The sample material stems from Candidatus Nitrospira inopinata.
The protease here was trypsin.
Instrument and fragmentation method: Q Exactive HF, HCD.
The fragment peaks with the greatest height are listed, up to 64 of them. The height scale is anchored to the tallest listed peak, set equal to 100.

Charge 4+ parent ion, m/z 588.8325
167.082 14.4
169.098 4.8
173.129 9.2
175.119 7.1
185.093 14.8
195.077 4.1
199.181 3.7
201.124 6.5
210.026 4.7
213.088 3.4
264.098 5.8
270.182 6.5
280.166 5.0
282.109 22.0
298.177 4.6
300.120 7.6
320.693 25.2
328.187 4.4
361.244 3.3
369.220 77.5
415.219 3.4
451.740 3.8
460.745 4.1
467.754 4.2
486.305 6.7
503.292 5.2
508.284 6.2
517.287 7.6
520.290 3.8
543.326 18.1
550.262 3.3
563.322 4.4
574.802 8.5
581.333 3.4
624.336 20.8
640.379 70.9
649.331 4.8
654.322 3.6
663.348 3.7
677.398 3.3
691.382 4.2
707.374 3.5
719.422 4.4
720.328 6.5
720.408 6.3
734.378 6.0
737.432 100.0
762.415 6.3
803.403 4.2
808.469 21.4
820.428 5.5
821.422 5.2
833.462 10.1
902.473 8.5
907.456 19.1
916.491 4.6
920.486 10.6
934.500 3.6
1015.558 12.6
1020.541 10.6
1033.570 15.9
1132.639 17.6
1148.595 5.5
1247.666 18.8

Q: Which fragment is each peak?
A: y1 at 175.12 | y4 at 486.31 | y5 at 543.33 | y6 at 640.38 | y6^2+ at 320.69 | y7 at 737.43 | y7^2+ at 369.22 | y8 at 808.47 | b5 at 520.29 | b6 at 649.33 | b7 at 762.42 | b9 at 920.49 | b9^2+ at 460.75 | b10 at 1033.57 | b10^2+ at 517.29 | b11 at 1132.64 | b12 at 1247.67 | b12^2+ at 624.34 | y7-18 at 719.42 | y7-17 at 720.41 | b9-18 at 902.47 | b9-18^2+ at 451.74 | b10-18 at 1015.56 | b10-18^2+ at 508.28 | b14-18^2+ at 707.37 | internal PS-18 at 167.08 | internal AP at 169.10 | internal SL-28 at 173.13 | internal PS at 185.09 | internal SL at 201.12 | internal DP at 213.09 | internal PSI-18 at 280.17 | internal DPS-18 at 282.11 | internal PSI at 298.18 | internal DPS at 300.12 | internal LVD at 328.19 | internal SLVD at 415.22 | internal PSVHE at 550.26 | internal PSIAPP at 563.32 | internal PSVHEL at 663.35

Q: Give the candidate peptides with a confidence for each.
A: VPSVHELASLVDPSIAPPGPTLR (confidence 0.99)

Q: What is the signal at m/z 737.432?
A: That peak, m/z 737.432, is y7: the last 7 residues (PPGPTLR), charge 1+.

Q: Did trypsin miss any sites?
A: No site was missed.

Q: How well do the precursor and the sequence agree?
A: Referenced to the computed m/z of 588.8285, the error is +6.8 ppm.